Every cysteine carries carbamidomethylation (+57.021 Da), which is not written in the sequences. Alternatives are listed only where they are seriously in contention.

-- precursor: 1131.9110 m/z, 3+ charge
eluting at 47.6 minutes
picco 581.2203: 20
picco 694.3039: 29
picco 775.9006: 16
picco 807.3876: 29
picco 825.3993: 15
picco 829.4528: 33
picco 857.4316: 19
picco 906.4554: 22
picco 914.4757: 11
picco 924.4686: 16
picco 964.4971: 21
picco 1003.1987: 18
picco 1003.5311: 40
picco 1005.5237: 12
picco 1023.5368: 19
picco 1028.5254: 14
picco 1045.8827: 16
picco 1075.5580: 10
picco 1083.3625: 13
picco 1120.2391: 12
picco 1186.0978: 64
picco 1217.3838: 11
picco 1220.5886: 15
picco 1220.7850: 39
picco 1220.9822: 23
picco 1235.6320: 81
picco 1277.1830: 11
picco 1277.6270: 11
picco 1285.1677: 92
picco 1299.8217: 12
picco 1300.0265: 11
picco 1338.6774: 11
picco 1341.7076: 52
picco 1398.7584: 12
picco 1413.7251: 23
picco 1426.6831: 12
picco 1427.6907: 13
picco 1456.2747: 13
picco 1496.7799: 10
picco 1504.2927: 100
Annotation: 829.4528 y(8); 1413.7251 y(14); 775.9006 y(15)^2+; 857.4316 y(16)^2+; 964.4971 y(18)^2+; 1028.5254 y(19)^2+; 1186.0978 y(22)^2+; 1235.6320 y(23)^2+; 1285.1677 y(24)^2+; 1341.7076 y(25)^2+; 1504.2927 y(28)^2+; 1003.1987 y(28)^3+; 1045.8827 y(29)^3+; 825.3993 b(7); 924.4686 b(8); 1023.5368 b(9); 1338.6774 b(12); 581.2203 b(5)-H2O; 694.3039 b(6)-H2O; 807.3876 b(7)-H2O; 906.4554 b(8)-H2O; 1005.5237 b(9)-H2O; 1003.5311 y(28)^3+ iso1
Candidate: EEQPDLLVVDSIQTIYHPEISSAPGSVSQVR
Certainty: 0.90
Mods: none
Molecular formula: C148H237N39O52
Calculated mass: 3392.7100 Da
Precursor error: +0.4 ppm
Bonds covered: 12 of 30
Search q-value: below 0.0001
Neutral mass: 3392.711 Da
Residues the ladder does not order: P4-L6, D10-I12, T14-I15, P18-A23, P24-R31

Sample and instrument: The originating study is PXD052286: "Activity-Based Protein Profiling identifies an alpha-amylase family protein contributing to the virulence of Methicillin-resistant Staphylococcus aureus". Taxonomy: Staphylococcus aureus. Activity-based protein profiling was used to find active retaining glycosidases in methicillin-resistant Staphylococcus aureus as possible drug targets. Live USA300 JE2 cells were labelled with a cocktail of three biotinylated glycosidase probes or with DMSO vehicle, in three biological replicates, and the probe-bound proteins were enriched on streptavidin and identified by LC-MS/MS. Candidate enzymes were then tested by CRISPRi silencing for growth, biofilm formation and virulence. The sample: strain: USA300 JE2; material: cells; medium: tryptic soy agar with 100 mM MgCl2; time: 24 h growth; extract: streptavidin enrichment of probe-labelled proteins. Digested with trypsin. The instrument in this experiment was LTQ Orbitrap; ions were fragmented by CID.